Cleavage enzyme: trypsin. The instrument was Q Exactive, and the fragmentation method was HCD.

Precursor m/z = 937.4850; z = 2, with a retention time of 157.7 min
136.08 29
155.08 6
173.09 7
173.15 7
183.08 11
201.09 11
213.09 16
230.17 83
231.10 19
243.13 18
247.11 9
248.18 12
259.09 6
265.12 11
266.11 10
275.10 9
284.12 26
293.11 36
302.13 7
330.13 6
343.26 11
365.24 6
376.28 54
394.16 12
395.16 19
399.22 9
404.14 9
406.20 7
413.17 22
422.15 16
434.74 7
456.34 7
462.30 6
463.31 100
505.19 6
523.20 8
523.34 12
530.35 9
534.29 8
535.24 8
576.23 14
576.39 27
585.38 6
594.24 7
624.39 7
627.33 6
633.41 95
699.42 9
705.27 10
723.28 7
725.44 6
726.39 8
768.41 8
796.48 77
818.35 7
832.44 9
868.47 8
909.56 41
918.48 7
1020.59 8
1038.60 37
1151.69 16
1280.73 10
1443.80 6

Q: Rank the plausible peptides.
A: EATEYEIELYGISK[TMT6plex]
ID confidence: high, 99%

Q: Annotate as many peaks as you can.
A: 463.31: y2, 633.41: y4, 230.17: tag ion, 796.48: y5, 376.28: y1, 909.56: y6, 1038.60: y7, 293.11: int EY, 136.08: imm. Y, 576.39: y3, 284.12: b3-H2O, 413.17: b4-H2O, 231.10: int TE, 243.13: int EI, 213.09: int TE-H2O, 1151.69: y8, 422.15: int EYE, 576.23: b5-H2O, 394.16: int TEY, 183.08: b2-H2O, 265.12: int EY-CO, 201.09: b2, 705.27: b6-H2O, 1280.73: y9, 404.14: int EYE-H2O, 275.10: int EY-H2O, 523.20: int TEYE, 535.24: int EYEI, 1020.59: y7-H2O, 173.09: a2, 723.28: b6, 302.13: b3, 406.20: int YEI, 594.24: b5, 818.35: b7-H2O, 1443.80: y10

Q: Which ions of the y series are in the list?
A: y1, y2, y3, y4, y5, y6, y7, y8, y9 and y10.

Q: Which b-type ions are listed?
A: b2, b3, b5 and b6.

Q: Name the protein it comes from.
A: Tenascin (TNC, P24821), residues 1682 to 1695.